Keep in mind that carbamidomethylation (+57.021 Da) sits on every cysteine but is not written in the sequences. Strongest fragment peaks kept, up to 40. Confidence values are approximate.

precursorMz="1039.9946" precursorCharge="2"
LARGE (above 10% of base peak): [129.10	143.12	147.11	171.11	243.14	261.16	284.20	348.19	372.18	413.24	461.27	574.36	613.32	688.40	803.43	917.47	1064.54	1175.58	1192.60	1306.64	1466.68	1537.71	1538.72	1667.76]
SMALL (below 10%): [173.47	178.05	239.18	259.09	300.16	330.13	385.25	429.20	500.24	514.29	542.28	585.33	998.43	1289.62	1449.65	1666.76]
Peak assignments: y1 +K at 147.11, y2 +N at 261.16, y3 +S at 348.19, y4 +L at 461.27, y5 +L at 574.36, y6 +N at 688.40, y7 +D at 803.43, y8 +N at 917.47, y9 +F at 1064.54, y10 +Q at 1192.60, y11 +N at 1306.64, y12 +C at 1466.68, y13 +A at 1537.71, y14 +E at 1666.76, b2 +GL at 171.11, b3 +L at 284.20, b4 +E at 413.24, b5 +E at 542.28, b6 +A at 613.32, y1-H2O at 129.10, y10-NH3 at 1175.58, y11-NH3 at 1289.62, y12-NH3 at 1449.65, b9-NH3 at 998.43, a2 at 143.12, a4 at 385.25, a5 at 514.29, a6 at 585.33, internal-LE at 243.14, internal-EE at 259.09, internal-EEA at 330.13, internal-LEE at 372.18, y13 isotope at 1538.72, y14 isotope at 1667.76
Likeliest peptide: GLLEEACNQFNDNLLSNK
ID confidence: near certain
Other candidates: -
Modified residues: only the fixed ones
Formula: C87H139N25O32S
Theoretical neutral mass: 2077.9739 Da
Cleavages seen: 16 of 17
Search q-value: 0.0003
Observed mass: 2077.975 Da

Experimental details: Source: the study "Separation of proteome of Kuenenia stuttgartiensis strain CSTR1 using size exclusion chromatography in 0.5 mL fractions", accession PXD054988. Source species: Candidatus Kuenenia stuttgartensis. Sample conditions: run type: fraction series; strain: CSTR1; material: cell extract; extract: size exclusion fraction F3 (0.5 mL); fraction: F3. The protein sample was treated with trypsin for digestion. Instrument: Orbitrap Fusion (fragmentation by HCD).